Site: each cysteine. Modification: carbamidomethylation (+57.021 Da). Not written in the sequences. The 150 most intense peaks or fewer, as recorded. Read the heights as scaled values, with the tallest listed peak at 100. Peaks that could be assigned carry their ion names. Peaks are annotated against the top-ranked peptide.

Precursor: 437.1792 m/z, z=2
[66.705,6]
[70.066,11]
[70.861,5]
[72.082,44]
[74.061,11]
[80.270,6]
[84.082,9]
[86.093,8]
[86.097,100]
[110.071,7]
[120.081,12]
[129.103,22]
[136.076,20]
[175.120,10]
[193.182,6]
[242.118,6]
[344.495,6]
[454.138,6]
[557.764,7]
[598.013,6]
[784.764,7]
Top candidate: unassigned
Precursor neutral mass: 872.344 Da

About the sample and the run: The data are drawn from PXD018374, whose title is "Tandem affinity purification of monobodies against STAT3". Sample species: Homo sapiens. Instrument used: Q Exactive.